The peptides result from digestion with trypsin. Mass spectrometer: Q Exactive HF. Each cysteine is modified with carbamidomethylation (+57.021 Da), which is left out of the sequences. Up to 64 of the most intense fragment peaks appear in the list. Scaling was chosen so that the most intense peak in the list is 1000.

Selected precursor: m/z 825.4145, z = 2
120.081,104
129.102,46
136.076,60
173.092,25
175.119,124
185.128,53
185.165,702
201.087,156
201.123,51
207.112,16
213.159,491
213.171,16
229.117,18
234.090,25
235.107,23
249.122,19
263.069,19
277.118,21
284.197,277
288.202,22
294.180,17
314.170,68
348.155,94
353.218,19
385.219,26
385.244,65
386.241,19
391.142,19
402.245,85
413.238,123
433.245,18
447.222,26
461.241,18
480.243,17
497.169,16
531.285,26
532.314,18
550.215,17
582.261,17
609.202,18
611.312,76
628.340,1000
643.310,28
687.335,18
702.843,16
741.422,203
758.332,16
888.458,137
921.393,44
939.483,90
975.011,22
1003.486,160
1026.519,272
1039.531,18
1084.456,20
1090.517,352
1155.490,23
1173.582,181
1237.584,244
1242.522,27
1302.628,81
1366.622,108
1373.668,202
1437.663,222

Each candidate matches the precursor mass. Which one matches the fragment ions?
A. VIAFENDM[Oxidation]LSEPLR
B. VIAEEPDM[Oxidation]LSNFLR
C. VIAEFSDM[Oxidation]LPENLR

Best fit: C
b and y ions matched to peaks: 7 for A, 8 for B and 15 for C.

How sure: very high, 99%
Explained peaks:
| m/z | ion |
|---|---|
| 628.340 | y5 |
| 185.165 | a2 |
| 213.159 | b2 |
| 1090.517 | y9 |
| 284.197 | b3 |
| 1026.519 | y9-CH4SO |
| 1237.584 | y10 |
| 1437.663 | y12 |
| 741.422 | y6 |
| 1373.668 | y12-CH4SO |
| 1173.582 | y10-CH4SO |
| 1003.486 | y8 |
| 201.087 | int. AE |
| 888.458 | y7 |
| 175.119 | y1 |
| 413.238 | b4 |
| 1366.622 | y11 |
| 120.081 | Imm-F |
| 348.155 | int. AEF |
| 939.483 | y8-CH4SO |
| 402.245 | y3 |
| 1302.628 | y11-CH4SO |
| 611.312 | y5-NH3 |
| 314.170 | int. IAE |
| 385.244 | a4 |
| 185.128 | int. IA |
| 531.285 | y4 |
| 385.219 | y3-NH3 |
| 173.092 | int. AE-CO |
| 235.107 | int. FS |
| 288.202 | y2 |
| 277.118 | int. EF |
| 249.122 | int. EF-CO |
| 263.069 | int. DM[Oxidation] |
| 461.241 | int. IAEF |
| 497.169 | int. FSDM[Oxidation] |
| 207.112 | int. FS-CO |